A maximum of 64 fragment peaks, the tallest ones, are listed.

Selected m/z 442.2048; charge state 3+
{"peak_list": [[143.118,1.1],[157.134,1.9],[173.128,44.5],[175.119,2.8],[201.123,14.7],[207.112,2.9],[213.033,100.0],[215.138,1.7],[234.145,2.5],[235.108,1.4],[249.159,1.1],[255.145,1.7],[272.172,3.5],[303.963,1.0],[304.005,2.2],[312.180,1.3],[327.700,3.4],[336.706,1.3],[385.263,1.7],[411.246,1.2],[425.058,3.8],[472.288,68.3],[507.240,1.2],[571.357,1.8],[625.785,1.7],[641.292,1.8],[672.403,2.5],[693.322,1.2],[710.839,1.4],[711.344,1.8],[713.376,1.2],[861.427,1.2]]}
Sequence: IYAM[Oxidation]HWGTDSK
Certainty: 90%
Not ruled out: none
PTMs: oxidation on M4 | Molecular formula: C59H85N15O18S | Calculated monoisotopic mass: 1323.5918 Da | Precursor mass error: +0.6 ppm | Matched intensity: 2% | Bonds covered: 3 of 10 | From protein: Guanine nucleotide binding protein (G protein), beta polypeptide 3, like (gnb3a, Q6DH55) | Taxon: Danio rerio | Order not fixed by the main ion series: I1-H5, G7-D9, S10-K11
Ion assignments: y2 (234.145) | y5 (507.240) | y6 (693.322) | a2 (249.159)

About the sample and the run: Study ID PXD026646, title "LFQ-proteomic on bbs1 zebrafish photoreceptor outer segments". Species sampled: Danio rerio. Experimental condition: material: photoreceptor outer segments (retina); genotype: bbs1 knockout; time: adult, 5 months; extract: sucrose gradient enriched outer segments. Digestion enzyme: trypsin. Which instrument and fragmentation? Q Exactive HF and HCD.